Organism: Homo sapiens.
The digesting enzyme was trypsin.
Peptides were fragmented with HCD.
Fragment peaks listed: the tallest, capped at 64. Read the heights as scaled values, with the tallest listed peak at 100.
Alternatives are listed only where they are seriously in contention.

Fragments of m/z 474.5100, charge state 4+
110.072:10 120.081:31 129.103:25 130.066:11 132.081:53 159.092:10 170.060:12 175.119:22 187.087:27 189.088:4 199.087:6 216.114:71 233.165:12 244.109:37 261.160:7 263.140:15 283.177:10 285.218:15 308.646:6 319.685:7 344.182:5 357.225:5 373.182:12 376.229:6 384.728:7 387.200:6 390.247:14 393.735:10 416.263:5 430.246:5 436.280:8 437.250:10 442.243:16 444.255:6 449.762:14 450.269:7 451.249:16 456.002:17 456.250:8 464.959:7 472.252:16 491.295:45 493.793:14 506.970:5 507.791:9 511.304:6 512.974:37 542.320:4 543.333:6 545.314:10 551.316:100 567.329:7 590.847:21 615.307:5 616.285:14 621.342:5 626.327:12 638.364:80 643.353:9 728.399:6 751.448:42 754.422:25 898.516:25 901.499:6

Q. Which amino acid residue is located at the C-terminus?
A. The residue is arginine (R).

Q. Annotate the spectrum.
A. 175.119 [y1]; 390.247 [y3]; 491.295 [y4]; 638.364 [y5]; 319.685 [y5++]; 751.448 [y6]; 376.229 [y6++]; 898.516 [y7]; 449.762 [y7++]; 542.320 [y9++]; 590.847 [y10++]; 512.974 [y13+++]; 551.316 [y14+++]; 244.109 [b2]; 616.285 [b5]; 308.646 [b5++]; 621.342 [y5-NH3]; 216.114 [a2]; 189.088 [TS internal]; 233.165 [FL-CO internal]; 261.160 [FL internal]; 283.177 [PGK internal]; 357.225 [TRV internal]; 373.182 [DTR internal]; 430.246 [PGKF internal]; 472.252 [DTRV internal]; 543.333 [PGKFL internal]; 120.081 [imm(F)]; 159.092 [imm(W)]

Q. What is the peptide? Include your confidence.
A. GWDTRVPGKFLFTSKR
P(correct): 0.90

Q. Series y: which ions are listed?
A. y1, y3, y4, y5, y6, y7, y9, y10, y13 and y14.

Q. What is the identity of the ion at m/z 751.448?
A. Ion: y6. m/z: 751.448. Corresponds to the last 6 residues (LFTSKR), charge 1+.

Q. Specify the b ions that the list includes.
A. b2 and b5.